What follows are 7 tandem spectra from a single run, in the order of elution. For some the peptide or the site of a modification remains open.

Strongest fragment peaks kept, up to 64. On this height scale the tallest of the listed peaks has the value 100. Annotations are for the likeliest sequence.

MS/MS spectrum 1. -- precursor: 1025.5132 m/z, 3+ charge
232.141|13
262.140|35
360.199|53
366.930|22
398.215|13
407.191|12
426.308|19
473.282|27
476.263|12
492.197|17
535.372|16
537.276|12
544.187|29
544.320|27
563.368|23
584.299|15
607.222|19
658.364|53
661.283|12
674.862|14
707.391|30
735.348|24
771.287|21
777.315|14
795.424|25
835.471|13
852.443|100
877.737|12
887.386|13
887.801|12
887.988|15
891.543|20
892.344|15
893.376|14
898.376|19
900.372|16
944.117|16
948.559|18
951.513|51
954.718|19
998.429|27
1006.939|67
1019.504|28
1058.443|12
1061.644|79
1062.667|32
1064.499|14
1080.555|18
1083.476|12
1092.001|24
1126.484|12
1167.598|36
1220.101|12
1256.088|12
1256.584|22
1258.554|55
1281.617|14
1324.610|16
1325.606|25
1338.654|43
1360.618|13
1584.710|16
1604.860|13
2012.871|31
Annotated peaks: y2 +GR at 232.14 | y4 +GA at 360.20 | y5 +L at 473.28 | y6 +A at 544.32 | y7 +N at 658.36 | y8 +H at 795.42 | y8++ at 398.22 | y9 +G at 852.44 | y10 +V at 951.51 | y10++ at 476.26 | y11 +E at 1080.56 | y12 +S at 1167.60 | y12++ at 584.30 | y13 +N at 1281.62 | y14 +G at 1338.65 | y15++ +M at 735.35 | y16 +D at 1584.71 | y20 at 2012.87 | y20++ at 1006.94 | y22++ +GL at 1092.00 | y26++ at 1256.09 | y27++ +H at 1324.61 | b4 at 426.31 | b5 +H at 563.37 | b9 at 891.54 | b10 +G at 948.56 | b11 +L at 1061.64 | y20-NH3++ at 998.43 | y22-NH3++ at 1083.48 | a5 at 535.37 | precursor-NH3+++ at 1019.50 | internal PSEDD at 544.19 | y26++ M+1 at 1256.58
Possible sequences:
1. LIKAHGTAVGLPSEDDMGNSEVGHNALGAGR with an M+1 precursor (99%)
Modified residues: none
Bond coverage: 19 of 30
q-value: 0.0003
Measured neutral mass: 3073.518 Da (M+1 peak)

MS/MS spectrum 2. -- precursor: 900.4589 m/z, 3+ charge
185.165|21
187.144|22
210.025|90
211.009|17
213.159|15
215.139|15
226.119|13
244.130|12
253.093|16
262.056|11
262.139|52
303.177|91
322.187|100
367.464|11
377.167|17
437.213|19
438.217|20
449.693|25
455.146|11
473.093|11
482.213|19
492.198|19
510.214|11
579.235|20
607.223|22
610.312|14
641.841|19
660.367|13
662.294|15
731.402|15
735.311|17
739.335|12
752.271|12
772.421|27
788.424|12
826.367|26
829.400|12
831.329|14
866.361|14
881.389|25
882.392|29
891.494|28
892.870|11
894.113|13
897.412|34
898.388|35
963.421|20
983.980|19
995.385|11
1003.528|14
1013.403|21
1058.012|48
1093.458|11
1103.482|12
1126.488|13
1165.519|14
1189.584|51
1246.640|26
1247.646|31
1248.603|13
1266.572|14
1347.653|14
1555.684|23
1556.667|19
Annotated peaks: y2 +QR at 303.18 | y6 at 739.34 | y7 +S at 826.37 | y8 +H at 963.42 | y8++ at 482.21 | y10 +TT at 1165.52 | y11 +T at 1266.57 | y14 +GTM at 1555.68 | y18++ at 983.98 | b2 +VL at 213.16 | b6 at 731.40 | b7 +G at 788.42 | b22-NH3++ at 1189.58 | a2 at 185.17 | precursor-NH3+++ at 894.11
Possible sequences:
1. VLDQKFGIIKGTMTTTHSYTGDQR with an M+2 precursor (90%)
Modified residues: none
Bond coverage: 10 of 23
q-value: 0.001
Measured neutral mass: 2698.355 Da (M+2 peak)

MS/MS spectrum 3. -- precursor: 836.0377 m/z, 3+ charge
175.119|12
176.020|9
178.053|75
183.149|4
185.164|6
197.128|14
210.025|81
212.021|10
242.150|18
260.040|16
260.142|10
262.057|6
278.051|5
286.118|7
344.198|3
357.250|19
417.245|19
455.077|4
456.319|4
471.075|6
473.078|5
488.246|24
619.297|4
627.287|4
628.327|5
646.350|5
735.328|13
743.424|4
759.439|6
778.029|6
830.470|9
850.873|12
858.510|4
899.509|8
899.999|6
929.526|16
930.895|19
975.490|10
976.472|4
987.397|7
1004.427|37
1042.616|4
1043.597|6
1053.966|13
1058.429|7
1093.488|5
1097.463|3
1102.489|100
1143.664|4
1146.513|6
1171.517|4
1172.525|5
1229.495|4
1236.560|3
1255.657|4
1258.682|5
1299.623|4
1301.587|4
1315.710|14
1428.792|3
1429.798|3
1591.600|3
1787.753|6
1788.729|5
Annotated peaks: y1 +R at 175.12 | y3 +LE at 417.25 | y5 +SD at 619.30 | y8 +ARE at 975.49 | y8++ at 488.25 | y14++ at 850.87 | y15++ +C(cam) at 930.90 | y16++ +F at 1004.43 | y17++ +V at 1053.97 | y18++ +P at 1102.49 | y18+++ at 735.33 | y19+++ +K at 778.03 | y10-NH3 at 1236.56 | b2-NH3 at 286.12 | b5-H2O at 628.33 | internal PVF at 344.20
Possible sequences:
1. (carb)-MKPVFC(cam)GNFEYDARESDLER (75%)
2. MK(carb)PVFC(cam)GNFEYDARESDLER (5%)
The doubt is over which residue is modified.
Measured neutral mass: 2505.091 Da

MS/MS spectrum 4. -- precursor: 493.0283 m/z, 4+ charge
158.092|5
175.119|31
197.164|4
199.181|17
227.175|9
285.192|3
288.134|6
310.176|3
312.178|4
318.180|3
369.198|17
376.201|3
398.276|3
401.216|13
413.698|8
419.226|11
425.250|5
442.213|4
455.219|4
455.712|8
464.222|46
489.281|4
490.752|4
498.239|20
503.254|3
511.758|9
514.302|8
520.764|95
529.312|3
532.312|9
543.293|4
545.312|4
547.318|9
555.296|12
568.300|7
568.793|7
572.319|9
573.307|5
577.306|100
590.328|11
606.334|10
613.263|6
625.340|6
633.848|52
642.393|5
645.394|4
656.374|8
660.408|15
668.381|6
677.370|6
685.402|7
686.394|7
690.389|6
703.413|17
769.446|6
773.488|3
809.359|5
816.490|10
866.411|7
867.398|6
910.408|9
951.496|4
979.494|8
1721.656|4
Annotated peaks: y1 +R at 175.12 | y2 +H at 312.18 | y3 +G at 369.20 | y4 +E at 498.24 | y5 +D at 613.26 | y7++ +GR at 413.70 | y8++ +T at 464.22 | y9++ +L at 520.76 | y10++ +L at 577.31 | y11++ +I at 633.85 | y12++ +I at 690.39 | b2 +(carb)-KL at 285.19 | b4 +GF at 489.28 | b5 +T at 590.33 | b6 +I at 703.41 | b7 +I at 816.49 | y1-NH3 at 158.09 | y7-NH3 at 809.36 | y8-NH3 at 910.41 | y8-H2O++ at 455.22 | y8-NH3++ at 455.71 | y9-H2O++ at 511.76 | y10-H2O++ at 568.30 | y10-NH3++ at 568.79 | y11-NH3++ at 625.34 | b5-H2O at 572.32 | b5-NH3 at 573.31 | b6-H2O at 685.40 | internal II-CO at 199.18 | internal II at 227.18 | internal LGF at 318.18 | internal LGFT at 419.23
Possible sequences:
1. (carb)-KLGFTIILLTGRDEGHR (85%)
Modified residues: carbamylation on the N-terminus
Bond coverage: 13 of 16
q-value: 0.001
Measured neutral mass: 1968.084 Da

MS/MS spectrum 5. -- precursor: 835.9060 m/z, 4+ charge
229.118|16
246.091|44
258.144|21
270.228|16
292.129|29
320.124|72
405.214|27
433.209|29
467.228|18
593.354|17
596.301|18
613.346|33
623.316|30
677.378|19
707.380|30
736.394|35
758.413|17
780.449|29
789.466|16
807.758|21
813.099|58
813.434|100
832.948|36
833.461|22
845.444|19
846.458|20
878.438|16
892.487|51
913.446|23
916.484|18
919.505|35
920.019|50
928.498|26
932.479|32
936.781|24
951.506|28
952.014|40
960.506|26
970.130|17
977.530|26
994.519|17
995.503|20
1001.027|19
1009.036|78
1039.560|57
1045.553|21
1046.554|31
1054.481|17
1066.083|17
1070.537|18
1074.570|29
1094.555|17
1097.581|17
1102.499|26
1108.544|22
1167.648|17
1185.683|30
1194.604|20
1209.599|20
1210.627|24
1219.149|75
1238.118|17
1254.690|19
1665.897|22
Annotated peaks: y6 at 623.32 | y7 +I at 736.39 | y9 +GV at 892.49 | y10 +F at 1039.56 | y11 +K at 1167.65 | y12 +S at 1254.69 | y13++ +V at 677.38 | y16++ +PVD at 832.95 | y22++ at 1194.60 | y23++ +S at 1238.12 | y26+++ +ADM(ox) at 936.78 | b3 +N(deam)GF at 320.12 | b4 +L at 433.21 | y2-NH3 at 258.14 | a3 at 292.13 | a4 at 405.21
Possible sequences:
1. N(deam)GFLVADM(ox)SSNFC(cam)SKPVDVSKFGVIYGGAQK with an M+1 precursor (90%)
Modified residues: deamidation on N1, oxidation on M8 and carbamidomethylation on C13
Bond coverage: 13 of 30
Measured neutral mass: 3339.595 Da (M+1 peak)

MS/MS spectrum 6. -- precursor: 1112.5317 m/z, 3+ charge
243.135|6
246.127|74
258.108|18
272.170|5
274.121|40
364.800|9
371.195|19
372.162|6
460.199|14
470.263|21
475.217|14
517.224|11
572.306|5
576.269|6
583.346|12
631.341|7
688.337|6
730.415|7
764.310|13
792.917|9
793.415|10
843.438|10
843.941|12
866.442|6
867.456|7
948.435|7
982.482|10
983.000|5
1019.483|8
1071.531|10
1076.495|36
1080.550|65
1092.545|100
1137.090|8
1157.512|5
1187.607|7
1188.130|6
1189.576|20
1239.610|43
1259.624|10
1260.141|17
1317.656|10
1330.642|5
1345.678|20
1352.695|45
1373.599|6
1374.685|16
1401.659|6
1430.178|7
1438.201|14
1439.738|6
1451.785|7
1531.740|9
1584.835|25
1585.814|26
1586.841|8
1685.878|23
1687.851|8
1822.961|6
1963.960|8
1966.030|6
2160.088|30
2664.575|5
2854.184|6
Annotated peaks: y5 at 764.31 | y7 +AI at 948.44 | y8 +A at 1019.48 | y9 +G at 1076.50 | y10 +L at 1189.58 | y11 +K at 1317.66 | y12 +G at 1374.69 | y14 +PI at 1584.84 | y14++ at 792.92 | y15 +T at 1685.88 | y15++ at 843.44 | y17 +YD at 1963.96 | y17++ at 982.48 | y19 +PV at 2160.09 | y19++ at 1080.55 | y20++ +I at 1137.09 | y21++ +T at 1187.61 | y23++ +GS at 1259.62 | y25++ +GD at 1345.68 | y27++ +GQ at 1438.20 | b2 +C(cam)I at 274.12 | b3 +W at 460.20 | b4 +G at 517.22 | y19-H2O++ at 1071.53 | b11-H2O at 1157.51 | a2 at 246.13 | internal PVYD at 475.22 | internal PVYDT at 576.27 | y14++ M+1 at 793.42 | y15++ M+1 at 843.94
Possible sequences:
1. C(cam)IWGQGDGSTIPVYDTPIGKLGAAIC(cam)WENR with an M+1 precursor (50%)
2. C(cam)IWGQGDGSTIPVYDTPIGKIGAAIC(cam)WENR with an M+1 precursor (50%)
Mass alone cannot separate the I and L versions.
Measured neutral mass: 3334.573 Da (M+1 peak)

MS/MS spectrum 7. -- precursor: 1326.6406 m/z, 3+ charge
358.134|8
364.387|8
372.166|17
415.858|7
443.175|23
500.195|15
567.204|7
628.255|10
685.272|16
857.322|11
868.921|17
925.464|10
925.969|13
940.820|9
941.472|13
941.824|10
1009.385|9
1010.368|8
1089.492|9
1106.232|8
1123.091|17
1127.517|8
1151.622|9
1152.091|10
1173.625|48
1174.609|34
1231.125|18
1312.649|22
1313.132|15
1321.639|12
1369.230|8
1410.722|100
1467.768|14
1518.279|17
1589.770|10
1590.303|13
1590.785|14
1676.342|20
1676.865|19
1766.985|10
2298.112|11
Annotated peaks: y14++ at 868.92 | y15++ +L at 925.46 | y19++ at 1123.09 | y20++ +T at 1173.63 | y21++ +D at 1231.13 | y22++ +Y at 1312.65 | y24++ +PV at 1410.72 | b3 +C(pyrocam)IW at 443.18 | b4 +G at 500.20 | b5 +Q at 628.26 | b6 +G at 685.27 | b8 +DG at 857.32 | internal GQGD at 358.13 | internal WGQ at 372.17 | y15++ M+1 at 925.97
Possible sequences:
1. C(pyrocam)IWGQGDGSTIPVYDTPIGKLGAAIC(cam)WENRMPLYR (20%)
2. C(pyrocam)IWGQGDGSTIPVYDTPIGKIGAAIC(cam)WENRMPLYR (20%)
Mass alone cannot separate the I and L versions.
Measured neutral mass: 3976.900 Da

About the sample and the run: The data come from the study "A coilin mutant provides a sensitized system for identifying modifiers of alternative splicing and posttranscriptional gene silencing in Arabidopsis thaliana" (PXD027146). The material is from Arabidopsis thaliana. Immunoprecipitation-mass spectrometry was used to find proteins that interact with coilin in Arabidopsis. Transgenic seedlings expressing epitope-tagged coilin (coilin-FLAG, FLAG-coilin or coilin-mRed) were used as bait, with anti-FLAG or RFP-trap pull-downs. The sample: strain: Col-0; material: seedlings; time: 2 weeks old. Protein digestion was performed with trypsin. Acquisition details: instrument Q Exactive, fragmentation HCD.